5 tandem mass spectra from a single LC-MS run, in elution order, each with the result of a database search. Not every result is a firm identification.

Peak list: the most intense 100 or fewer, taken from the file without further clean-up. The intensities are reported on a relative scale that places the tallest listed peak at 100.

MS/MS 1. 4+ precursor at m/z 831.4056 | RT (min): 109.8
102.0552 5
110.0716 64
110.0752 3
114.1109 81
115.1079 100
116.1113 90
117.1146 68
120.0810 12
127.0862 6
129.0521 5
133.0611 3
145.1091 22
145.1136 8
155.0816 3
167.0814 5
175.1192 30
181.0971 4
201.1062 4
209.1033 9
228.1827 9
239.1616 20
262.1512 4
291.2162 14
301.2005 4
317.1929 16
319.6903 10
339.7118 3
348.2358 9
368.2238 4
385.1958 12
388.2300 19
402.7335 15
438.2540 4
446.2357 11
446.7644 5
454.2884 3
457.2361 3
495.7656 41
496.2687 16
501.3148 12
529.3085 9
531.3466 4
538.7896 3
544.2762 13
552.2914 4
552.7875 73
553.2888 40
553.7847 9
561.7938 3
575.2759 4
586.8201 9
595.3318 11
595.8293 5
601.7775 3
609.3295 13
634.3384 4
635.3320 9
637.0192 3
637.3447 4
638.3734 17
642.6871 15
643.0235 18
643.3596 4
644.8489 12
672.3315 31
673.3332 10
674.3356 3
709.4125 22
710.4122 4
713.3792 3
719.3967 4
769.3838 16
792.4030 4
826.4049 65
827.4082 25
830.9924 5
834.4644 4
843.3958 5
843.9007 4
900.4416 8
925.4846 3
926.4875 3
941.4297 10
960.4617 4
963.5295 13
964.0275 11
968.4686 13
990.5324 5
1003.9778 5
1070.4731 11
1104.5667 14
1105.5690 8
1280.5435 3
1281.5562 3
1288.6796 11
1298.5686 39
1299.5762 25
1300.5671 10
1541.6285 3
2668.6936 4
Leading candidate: [iTRAQ4plex]-NK[iTRAQ4plex]FGS[Phospho]ADNIAHLK[iTRAQ4plex]DPMEDGPPEEAAR via the M+1 peak 0.99
Marked peaks: 115.11 (reporter ion), 116.11 (reporter ion), 114.11 (reporter ion), 552.79 (b8-H3PO4++), 117.11 (reporter ion), 826.40 (y8), 110.07 (imm. H), 495.77 (b7-H3PO4++), 553.29 (b8-H3PO4++ M+1), 1298.57 (y12), 672.33 (y6), 175.12 (y1), 1299.58 (y12 M+1), 827.41 (y8 M+1), 145.11 (whole tag), 388.23 (int K[iTRAQ4plex]D), 638.37 (int HLK[iTRAQ4plex]D), 317.19 (y3), 496.27 (b7-H3PO4++ M+1), 769.38 (y7), 402.73 (b5-H3PO4++), 1104.57 (b8-H3PO4), 609.33 (b9-H3PO4++), 963.53 (b14-H3PO4++), 968.47 (y16++), 501.31 (int LK[iTRAQ4plex]D), 385.20 (y7++), 644.85 (b10-H3PO4++), 120.08 (imm. F), 1070.47 (y10), 446.24 (y4), 1288.68 (b10-H3PO4), 964.03 (b14-H3PO4++ M+1), 941.43 (y9), 673.33 (y6 M+1), 209.10 (int AH), 1105.57 (b8-H3PO4 M+1), 127.09 (int GP-CO), 102.06 (imm. E), 990.53 (b7-H3PO4), 843.40 (y14++), 1003.98 (y17++), 531.35 (b2), 575.28 (y5), 368.22 (b4++), 438.25 (b6-H3PO4++), 843.90 (y14++ M+1), 339.71 (b3++), 601.78 (b8++), 155.08 (int GP), 1281.56 (y12-NH3), 713.38 (b11-H3PO4++), 674.34 (y6 M+2), 1280.54 (y12-H2O)

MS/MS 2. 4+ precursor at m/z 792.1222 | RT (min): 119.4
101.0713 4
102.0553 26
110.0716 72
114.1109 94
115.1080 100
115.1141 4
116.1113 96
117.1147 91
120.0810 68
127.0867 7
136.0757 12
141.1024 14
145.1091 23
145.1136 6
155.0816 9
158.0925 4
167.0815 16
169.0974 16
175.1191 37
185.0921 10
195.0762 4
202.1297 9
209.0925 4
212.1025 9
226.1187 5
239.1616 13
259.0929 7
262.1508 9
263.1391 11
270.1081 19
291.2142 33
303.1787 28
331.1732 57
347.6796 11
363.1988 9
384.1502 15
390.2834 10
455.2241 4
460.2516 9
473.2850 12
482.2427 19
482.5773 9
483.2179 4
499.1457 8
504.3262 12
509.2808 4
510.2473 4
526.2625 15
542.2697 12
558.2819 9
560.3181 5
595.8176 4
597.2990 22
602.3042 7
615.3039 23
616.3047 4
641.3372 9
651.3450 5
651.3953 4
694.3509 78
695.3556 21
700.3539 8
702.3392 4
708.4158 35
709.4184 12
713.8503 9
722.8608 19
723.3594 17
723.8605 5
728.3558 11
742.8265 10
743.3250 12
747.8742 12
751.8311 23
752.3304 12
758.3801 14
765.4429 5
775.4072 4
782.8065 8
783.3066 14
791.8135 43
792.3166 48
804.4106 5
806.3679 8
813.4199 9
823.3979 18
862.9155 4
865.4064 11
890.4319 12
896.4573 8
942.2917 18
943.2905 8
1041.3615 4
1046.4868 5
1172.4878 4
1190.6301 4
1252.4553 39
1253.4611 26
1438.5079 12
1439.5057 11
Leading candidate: [iTRAQ4plex]-LSQSSQDSS[Phospho]PVRNLPSFGTEEPAYSTR via the M+1 peak 0.45 or [iTRAQ4plex]-LSQSSQDS[Phospho]SPVRNLPSFGTEEPAYSTR via the M+1 peak 0.20 or [iTRAQ4plex]-LSQSSQDSSPVRNLPS[Phospho]FGTEEPAYSTR via the M+1 peak 0.10 or [iTRAQ4plex]-LSQSSQDSSPVRNLPSFGT[Phospho]EEPAYSTR via the M+1 peak 0.10
The site of the modification is ambiguous.
Marked peaks for the leading candidate: 115.11 (reporter ion), 116.11 (reporter ion), 114.11 (reporter ion), 117.11 (reporter ion), 694.35 (y6), 120.08 (imm. F), 175.12 (y1), 102.06 (imm. E), 145.11 (whole tag), 597.30 (y5), 695.36 (y6 M+1), 823.40 (y7), 526.26 (y4), 758.38 (b6-NH3), 890.43 (b7), 136.08 (imm. Y), 473.29 (b3), 347.68 (y6++), 813.42 (b14-H3PO4++), 363.20 (y3), 806.37 (y7-NH3), 560.32 (b4), 1046.49 (b9-H3PO4), 115.11 (reporter ion), 775.41 (b6), 101.07 (imm. Q), 158.09 (y1-NH3)

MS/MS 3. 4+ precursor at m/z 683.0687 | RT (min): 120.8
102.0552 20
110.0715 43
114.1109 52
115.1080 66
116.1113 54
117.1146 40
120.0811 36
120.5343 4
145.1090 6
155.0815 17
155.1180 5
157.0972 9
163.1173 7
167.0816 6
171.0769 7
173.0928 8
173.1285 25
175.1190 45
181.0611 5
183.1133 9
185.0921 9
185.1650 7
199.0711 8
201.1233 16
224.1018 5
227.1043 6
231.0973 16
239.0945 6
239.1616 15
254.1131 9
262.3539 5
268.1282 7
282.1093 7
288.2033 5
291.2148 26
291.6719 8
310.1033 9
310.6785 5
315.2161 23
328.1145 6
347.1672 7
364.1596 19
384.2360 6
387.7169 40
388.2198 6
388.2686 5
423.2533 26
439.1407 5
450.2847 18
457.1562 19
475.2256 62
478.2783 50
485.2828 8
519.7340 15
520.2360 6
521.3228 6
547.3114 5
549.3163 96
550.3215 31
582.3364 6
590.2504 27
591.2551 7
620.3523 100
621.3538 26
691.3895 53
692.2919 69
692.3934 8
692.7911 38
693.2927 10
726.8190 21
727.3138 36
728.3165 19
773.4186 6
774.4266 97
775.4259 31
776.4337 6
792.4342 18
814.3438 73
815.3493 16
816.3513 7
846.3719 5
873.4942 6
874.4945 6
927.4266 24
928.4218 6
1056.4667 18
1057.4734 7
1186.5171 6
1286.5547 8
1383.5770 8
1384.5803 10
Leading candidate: [iTRAQ4plex]-GLYAAATVISSPS[Phospho]TEELSHDQGDR via the M+1 peak 0.60 or [iTRAQ4plex]-GLYAAATVISS[Phospho]PSTEELSHDQGDR via the M+1 peak 0.20 or [iTRAQ4plex]-GLYAAATVIS[Phospho]SPSTEELSHDQGDR via the M+1 peak 0.10 or [iTRAQ4plex]-GLYAAATVISSPST[Phospho]EELSHDQGDR via the M+1 peak 0.05
The site of the modification is ambiguous.
Marked peaks for the leading candidate: 620.35 (b5), 774.43 (b7-H2O), 549.32 (b4), 814.34 (y7), 115.11 (reporter ion), 475.23 (y4), 116.11 (reporter ion), 691.39 (b6), 114.11 (reporter ion), 478.28 (b3), 175.12 (y1), 110.07 (imm. H), 117.11 (reporter ion), 727.31 (y6), 550.32 (b4 M+1), 775.43 (b7-H2O M+1), 590.25 (y5), 621.35 (b5 M+1), 173.13 (int TV-CO), 927.43 (y8), 315.22 (b2), 726.82 (y13-H3PO4++), 102.06 (imm. E), 728.32 (y6 M+1), 364.16 (y6++), 1056.47 (y9), 450.28 (a3), 792.43 (b7), 155.08 (int AT-H2O), 231.10 (int TE), 815.35 (y7 M+1), 201.12 (int TV), 519.73 (y9-H2O++), 185.09 (int SP), 157.10 (int SP-CO), 183.11 (int TV-H2O), 692.39 (b6 M+1), 1286.55 (y11), 173.09 (int AT), 1057.47 (y9 M+1), 347.17 (y3), 591.26 (y5 M+1), 816.35 (y7 M+2), 520.24 (y9-H2O++ M+1), 521.32 (a4), 776.43 (b7-H2O M+2), 167.08 (int SP-H2O), 874.49 (b8-H2O M+1), 145.11 (whole tag), 928.42 (y8 M+1), 873.49 (b8-H2O)

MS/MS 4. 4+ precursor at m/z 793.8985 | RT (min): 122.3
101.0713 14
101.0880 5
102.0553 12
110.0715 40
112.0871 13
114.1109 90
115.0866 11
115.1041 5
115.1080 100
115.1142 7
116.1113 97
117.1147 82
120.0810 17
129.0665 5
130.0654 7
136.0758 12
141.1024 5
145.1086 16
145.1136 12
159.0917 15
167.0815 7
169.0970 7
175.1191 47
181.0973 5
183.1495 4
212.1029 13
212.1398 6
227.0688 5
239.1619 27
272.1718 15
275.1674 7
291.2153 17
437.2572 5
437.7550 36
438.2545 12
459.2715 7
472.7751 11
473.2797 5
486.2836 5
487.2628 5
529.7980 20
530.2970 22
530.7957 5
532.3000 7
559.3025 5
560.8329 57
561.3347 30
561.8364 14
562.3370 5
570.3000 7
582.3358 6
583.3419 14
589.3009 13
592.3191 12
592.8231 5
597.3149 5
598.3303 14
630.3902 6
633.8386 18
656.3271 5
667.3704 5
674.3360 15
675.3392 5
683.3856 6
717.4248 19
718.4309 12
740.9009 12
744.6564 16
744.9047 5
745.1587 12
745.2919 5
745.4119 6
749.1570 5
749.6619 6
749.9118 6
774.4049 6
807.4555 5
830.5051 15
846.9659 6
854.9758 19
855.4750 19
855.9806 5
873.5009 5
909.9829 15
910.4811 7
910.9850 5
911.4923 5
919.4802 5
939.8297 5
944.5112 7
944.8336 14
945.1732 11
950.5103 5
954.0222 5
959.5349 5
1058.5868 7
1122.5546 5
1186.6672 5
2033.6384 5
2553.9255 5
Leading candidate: [iTRAQ4plex]-TFRIPNANVS[Phospho]GSHRGS[Phospho]VQELSTIQIR via the M+1 peak 0.45 or [iTRAQ4plex]-TFRIPNANVS[Phospho]GS[Phospho]HRGSVQELSTIQIR via the M+1 peak 0.25 or [iTRAQ4plex]-TFRIPNANVSGS[Phospho]HRGS[Phospho]VQELSTIQIR via the M+1 peak 0.20
The site of the modification is ambiguous.
Marked peaks for the leading candidate: 115.11 (reporter ion), 116.11 (reporter ion), 114.11 (reporter ion), 117.11 (reporter ion), 175.12 (y1), 110.07 (imm. H), 437.76 (b6++ M+1), 530.30 (b8++ M+1), 529.80 (b8++), 717.42 (y6), 120.08 (imm. F), 145.11 (whole tag), 830.51 (y7), 101.07 (imm. Q), 112.09 (imm. R-NH3), 102.06 (imm. E), 438.25 (b6++ M+2), 718.43 (y6 M+1), 472.78 (b7++), 1058.59 (b8), 275.17 (b3++), 532.30 (b3-NH3), 115.11 (reporter ion), 630.39 (y5), 846.97 (y15-H3PO4++), 959.53 (y8), 437.26 (b6++), 873.50 (b6), 473.28 (b7++ M+1), 115.10 (reporter ion), 530.80 (b8++ M+2), 1122.55 (b19-H3PO4++), 1186.67 (y10)

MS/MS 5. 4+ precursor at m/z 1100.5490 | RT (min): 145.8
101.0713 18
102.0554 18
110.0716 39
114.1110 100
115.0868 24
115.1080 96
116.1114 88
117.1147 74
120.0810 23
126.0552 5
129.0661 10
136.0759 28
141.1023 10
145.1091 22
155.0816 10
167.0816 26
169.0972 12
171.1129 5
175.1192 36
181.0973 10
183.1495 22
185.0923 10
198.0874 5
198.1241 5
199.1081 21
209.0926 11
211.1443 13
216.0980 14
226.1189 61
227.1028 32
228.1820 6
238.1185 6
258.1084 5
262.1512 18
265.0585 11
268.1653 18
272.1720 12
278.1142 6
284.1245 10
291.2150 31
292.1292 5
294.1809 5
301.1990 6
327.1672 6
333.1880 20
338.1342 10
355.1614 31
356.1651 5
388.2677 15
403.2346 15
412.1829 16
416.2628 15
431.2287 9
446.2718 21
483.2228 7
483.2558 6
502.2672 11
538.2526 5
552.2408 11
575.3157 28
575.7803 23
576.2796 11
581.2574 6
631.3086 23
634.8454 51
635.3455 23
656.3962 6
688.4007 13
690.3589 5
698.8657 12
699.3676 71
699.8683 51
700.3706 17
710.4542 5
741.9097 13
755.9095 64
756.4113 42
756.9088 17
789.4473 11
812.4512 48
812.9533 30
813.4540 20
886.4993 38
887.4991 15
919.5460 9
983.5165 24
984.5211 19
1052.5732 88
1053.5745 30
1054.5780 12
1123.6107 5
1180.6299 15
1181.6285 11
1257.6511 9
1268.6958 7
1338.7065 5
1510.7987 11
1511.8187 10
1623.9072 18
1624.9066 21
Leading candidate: [iTRAQ4plex]-GVHK[iTRAQ4plex]EGSLGDELLPLGYAEPEPQEGASAGAPS[Phospho]PTLELASR via the M+1 peak 0.85
Marked peaks: 114.11 (reporter ion), 115.11 (reporter ion), 1052.57 (y10-H3PO4), 116.11 (reporter ion), 117.11 (reporter ion), 699.37 (b11++), 755.91 (b12++), 226.12 (int PQ), 699.87 (b11++ M+1), 634.85 (b10++), 812.45 (b13++), 756.41 (b12++ M+1), 110.07 (imm. H), 886.50 (y8), 175.12 (y1), 227.10 (int EP), 355.16 (int EPQ), 1053.57 (y10-H3PO4 M+1), 812.95 (b13++ M+1), 136.08 (imm. Y), 575.32 (y5), 631.31 (int PLGYAE), 575.78 (y10++), 635.35 (b10++ M+1), 145.11 (whole tag), 183.15 (int LP-CO), 1624.91 (b13 M+1), 199.11 (int PT), 446.27 (y4), 333.19 (y3), 813.45 (b13++ M+2), 1623.91 (b13), 268.17 (int PLG), 262.15 (y2), 101.07 (imm. Q), 102.06 (imm. E), 700.37 (b11++ M+2), 756.91 (b12++ M+2), 412.18 (int PQEG), 887.50 (y8 M+1), 1180.63 (y12-H3PO4), 216.10 (int GAS), 688.40 (y6), 211.14 (int LP), 1054.58 (y10-H3PO4 M+2), 169.10 (int AP), 209.09 (int EP-H2O), 576.28 (y10++ M+1), 265.06 (int PS[Phospho]), 1510.80 (b12), 789.45 (y7), 502.27 (int PLGYA), 1181.63 (y12-H3PO4 M+1), 181.10 (int PT-H2O), 129.07 (int GA), 141.10 (int AP-CO), 431.23 (int PLGY), 1268.70 (b10), 483.22 (int PQEGA), 581.26 (int PEPQE), 301.20 (b2), 198.09 (int GAS-H2O), 198.12 (int PQ-CO), 1123.61 (y11-H3PO4), 356.17 (int EPQ M+1), 171.11 (int LG), 292.13 (int GYA), 1338.71 (y14-H3PO4), 690.36 (b11-H2O++), 710.45 (b4), 258.11 (int QE)

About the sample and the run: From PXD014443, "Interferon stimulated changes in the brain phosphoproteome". This sample is of Mus musculus origin. Cleavage enzyme: trypsin. Measurements were performed with Q Exactive as the instrument.